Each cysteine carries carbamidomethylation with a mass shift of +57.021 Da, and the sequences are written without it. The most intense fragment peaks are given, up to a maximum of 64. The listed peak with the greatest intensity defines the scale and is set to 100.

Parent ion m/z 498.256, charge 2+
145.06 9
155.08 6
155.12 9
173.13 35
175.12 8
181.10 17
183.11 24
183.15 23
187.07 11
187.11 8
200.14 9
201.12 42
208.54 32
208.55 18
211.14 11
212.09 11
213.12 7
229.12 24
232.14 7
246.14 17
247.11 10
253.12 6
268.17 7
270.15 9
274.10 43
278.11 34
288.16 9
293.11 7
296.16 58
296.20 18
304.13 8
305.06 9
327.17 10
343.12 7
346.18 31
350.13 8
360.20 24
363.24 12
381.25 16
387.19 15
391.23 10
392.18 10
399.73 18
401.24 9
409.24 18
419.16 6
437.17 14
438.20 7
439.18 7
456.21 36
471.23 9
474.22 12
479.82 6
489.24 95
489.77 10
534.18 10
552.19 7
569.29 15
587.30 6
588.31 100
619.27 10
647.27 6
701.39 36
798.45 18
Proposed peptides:
1) LSISGEYNL: 0.98
Modified residues: none
Formula: C44H70N10O16
Monoisotopic mass: 994.4971 Da
Measured neutral mass: 994.497 Da
Cleavage: one end was not made by the enzyme
What each peak is:
a2	173.13
b2-H2O	183.11
b2	201.12
y2-NH3	229.12
y2	246.14
int. SIS-H2O	270.15
int. SGE	274.10
int. SIS	288.16
b3-H2O	296.20
int. GEY	350.13
int. ISGE	387.19
y3-NH3	392.18
b4	401.24
int. SGEY	437.17
p-H2O^2	489.24
b6-H2O	569.29
b6	587.30

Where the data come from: Organism: Mus musculus. Sample conditions: material: cerebrospinal fluid. Digested with trypsin. For these measurements the instrument was Q Exactive HF and fragmentation was done by HCD.